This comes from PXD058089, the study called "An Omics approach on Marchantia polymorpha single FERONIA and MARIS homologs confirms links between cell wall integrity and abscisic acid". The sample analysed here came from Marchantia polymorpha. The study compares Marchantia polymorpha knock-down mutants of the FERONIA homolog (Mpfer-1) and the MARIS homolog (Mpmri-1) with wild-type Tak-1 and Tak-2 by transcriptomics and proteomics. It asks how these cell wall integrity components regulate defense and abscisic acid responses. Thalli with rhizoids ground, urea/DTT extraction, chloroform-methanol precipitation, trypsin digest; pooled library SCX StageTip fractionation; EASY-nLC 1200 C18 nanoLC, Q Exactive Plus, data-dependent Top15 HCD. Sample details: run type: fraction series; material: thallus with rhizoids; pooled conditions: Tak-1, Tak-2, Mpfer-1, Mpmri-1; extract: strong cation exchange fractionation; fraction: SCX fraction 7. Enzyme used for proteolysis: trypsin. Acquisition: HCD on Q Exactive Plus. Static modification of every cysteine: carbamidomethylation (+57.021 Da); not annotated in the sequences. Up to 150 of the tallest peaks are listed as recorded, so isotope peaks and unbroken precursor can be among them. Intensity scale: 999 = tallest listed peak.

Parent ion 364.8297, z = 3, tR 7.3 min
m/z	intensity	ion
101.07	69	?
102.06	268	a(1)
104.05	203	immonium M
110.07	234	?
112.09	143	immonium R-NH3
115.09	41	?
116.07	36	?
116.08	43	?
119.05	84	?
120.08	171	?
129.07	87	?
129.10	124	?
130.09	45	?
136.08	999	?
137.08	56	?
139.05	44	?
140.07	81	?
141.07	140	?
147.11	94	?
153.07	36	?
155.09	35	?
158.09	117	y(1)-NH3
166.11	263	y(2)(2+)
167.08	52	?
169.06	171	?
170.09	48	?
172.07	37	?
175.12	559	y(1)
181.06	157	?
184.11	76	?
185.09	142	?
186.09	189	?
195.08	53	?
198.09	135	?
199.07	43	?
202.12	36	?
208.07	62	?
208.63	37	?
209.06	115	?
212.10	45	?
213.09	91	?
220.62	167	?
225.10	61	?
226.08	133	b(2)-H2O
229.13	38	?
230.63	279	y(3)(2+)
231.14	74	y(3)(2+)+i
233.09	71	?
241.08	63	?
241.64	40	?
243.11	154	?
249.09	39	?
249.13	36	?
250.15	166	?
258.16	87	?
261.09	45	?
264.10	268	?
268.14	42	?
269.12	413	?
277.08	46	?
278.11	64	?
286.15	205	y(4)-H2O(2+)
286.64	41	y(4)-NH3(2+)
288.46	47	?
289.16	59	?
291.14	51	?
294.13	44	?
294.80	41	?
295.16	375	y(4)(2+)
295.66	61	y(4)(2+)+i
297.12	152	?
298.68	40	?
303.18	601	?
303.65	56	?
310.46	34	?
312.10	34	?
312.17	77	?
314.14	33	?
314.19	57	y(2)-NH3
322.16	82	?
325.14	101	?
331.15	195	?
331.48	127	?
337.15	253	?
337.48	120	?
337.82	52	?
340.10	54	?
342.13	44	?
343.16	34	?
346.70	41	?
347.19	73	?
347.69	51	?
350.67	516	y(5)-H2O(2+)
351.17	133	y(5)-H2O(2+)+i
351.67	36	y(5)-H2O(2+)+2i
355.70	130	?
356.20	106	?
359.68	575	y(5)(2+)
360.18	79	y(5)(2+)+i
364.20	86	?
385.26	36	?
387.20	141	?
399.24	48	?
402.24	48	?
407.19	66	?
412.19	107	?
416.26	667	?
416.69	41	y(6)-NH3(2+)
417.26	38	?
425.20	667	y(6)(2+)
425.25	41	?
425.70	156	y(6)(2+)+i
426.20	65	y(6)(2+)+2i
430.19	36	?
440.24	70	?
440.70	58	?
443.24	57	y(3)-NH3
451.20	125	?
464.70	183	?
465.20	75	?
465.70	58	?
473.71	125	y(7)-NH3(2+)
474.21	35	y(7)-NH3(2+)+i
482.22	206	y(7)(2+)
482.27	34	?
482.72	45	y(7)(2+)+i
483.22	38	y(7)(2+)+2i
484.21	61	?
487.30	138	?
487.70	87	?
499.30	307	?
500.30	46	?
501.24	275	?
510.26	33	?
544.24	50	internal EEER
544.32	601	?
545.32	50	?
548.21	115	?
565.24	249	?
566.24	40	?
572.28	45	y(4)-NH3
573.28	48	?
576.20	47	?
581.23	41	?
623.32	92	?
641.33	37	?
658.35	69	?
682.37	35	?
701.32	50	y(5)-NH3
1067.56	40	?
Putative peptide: ENMEEERR - confident
Chemical formula: C41H69N15O18S | Monoisotopic mass: 1091.4666 Da | Precursor error: +0.6 ppm | Intensity explained: 31% | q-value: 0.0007 | Source protein: Cysteine synthase (AXG93_1913s1090, A0A176WIG9) | Measured neutral mass: 1091.467 Da | Stretches of unproven order: none
Probable co-eluting peptide: ANGALGAR (2+), giving 186.09: b(2); 243.11: b(3); 303.18: y(3); 416.26: y(4); 487.30: y(5); 544.32: y(6)